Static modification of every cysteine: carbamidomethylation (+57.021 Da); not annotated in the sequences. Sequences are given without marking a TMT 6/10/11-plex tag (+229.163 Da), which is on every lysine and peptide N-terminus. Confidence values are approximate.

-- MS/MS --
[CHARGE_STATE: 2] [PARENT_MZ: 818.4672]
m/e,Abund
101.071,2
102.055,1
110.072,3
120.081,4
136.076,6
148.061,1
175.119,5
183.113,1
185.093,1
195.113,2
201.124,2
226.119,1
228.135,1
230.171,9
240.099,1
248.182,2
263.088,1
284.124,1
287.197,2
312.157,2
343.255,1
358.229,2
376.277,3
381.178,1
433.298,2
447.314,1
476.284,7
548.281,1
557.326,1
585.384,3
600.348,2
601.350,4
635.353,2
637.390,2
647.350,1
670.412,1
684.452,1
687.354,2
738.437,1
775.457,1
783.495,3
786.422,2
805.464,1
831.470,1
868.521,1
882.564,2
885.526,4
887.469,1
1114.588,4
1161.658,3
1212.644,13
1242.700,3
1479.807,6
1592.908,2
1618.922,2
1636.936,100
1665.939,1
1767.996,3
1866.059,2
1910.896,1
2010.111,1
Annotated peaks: y1+ at 175.119 | y4+ at 476.284 | b2+ at 358.229 | b5+ at 557.326 | b6+ at 670.412 | b7+ at 783.495 | b8+ at 882.564 | imm Y at 136.076 | tag ion at 230.171
Putative peptide: GAAGALLVYDITSR
Certainty: 90%
Close rivals: none in contention
Monoisotopic mass: 1634.9195 Da
Matched intensity: 14%
Bond coverage: 7 of 13
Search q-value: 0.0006
Order not fixed by the main ion series: G1-A2, A3-A5, Y9-D10, I11-S13

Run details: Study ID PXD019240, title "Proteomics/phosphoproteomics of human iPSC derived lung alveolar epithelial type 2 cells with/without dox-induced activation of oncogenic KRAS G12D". The sample analysed here came from Homo sapiens. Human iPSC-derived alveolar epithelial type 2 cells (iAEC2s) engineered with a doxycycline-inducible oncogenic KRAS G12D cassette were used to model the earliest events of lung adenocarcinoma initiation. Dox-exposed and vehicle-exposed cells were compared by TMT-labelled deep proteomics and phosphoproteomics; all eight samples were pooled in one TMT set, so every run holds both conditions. Sample conditions: strain: iPSC line with NKX2-1 GFP and SFTPC tdTomato reporters; material: iPSC-derived alveolar epithelial type 2 cells; genotype: doxycycline-inducible KRAS G12D in AAVS1; extract: whole proteome; tmt mix: doxycycline vs vehicle. enzyme=trypsin. The mass spectrometer was Q Exactive HF-X. The software merged each recognised isotope cluster into one peak at charge 1.